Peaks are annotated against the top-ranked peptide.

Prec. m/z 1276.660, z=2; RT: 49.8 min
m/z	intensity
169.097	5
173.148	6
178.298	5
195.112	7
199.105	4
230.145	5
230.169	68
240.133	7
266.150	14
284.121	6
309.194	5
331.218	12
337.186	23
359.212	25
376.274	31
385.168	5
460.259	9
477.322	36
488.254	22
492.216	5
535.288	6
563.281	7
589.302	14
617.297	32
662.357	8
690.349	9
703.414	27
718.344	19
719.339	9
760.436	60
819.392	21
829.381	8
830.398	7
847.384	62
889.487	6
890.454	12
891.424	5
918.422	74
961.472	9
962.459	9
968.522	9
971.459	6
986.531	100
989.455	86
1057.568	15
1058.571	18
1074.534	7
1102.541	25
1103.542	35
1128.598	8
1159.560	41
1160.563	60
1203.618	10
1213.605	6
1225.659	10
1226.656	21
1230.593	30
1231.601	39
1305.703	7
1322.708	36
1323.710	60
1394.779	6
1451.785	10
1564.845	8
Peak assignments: y_7+ (986.53); b_7+ (989.46); b_6+ (918.42); whole tag (230.17); b_5+ (847.38); y_5+ (760.44); b_9+ (1159.56); b_10+ isotope (1231.60); y_2+ (477.32); y_11+ (1322.71); b_3+ (617.30); y_1+ (376.27); b_10+ (1230.59); y_4+ (703.41); b_1+ (359.21); b_8+ (1102.54); int APPA (337.19); b_2+ (488.25); a_5+ (819.39); b_4+ (718.34); y_8+ isotope (1058.57); y_8+ (1057.57); a_3+ (589.30); int APP (266.15); a_1+ (331.22); y_10+ (1225.66); a_4+ (690.35); a_2+ (460.26); b_5-H2O+ (829.38); y_9+ (1128.60); int PP (195.11); int PAA (240.13); int PPAAPE (563.28); y_6+ (889.49); int PEG (284.12); int GPET (385.17); int AP (169.10)
Possible peptides: {"(tmt)-EEETEAAIGAPPAAPEGPETK(tmt)": "99%"}
Mods: a TMT 6/10/11-plex tag on the N-terminus and a TMT 6/10/11-plex tag on K21
Molecular formula: C105[13C]8H180N24[15N]2O40
Theoretical neutral mass: 2551.3059 Da
Share of listed intensity explained: 75%
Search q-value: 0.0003
From protein: Transcription intermediary factor 1-beta (Trim28, Q62318)
Order not fixed by the main ion series: P18-E19

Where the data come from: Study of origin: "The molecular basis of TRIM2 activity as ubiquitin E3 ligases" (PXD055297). Organisms in this study: Homo sapiens and Mus musculus. The sample: method: TMT isobaric labelling, high pH reversed-phase fractionation, nanoLC-MS/MS DDA; fraction: fraction 3. The proteins were cleaved with trypsin. Peptides were fragmented with HCD.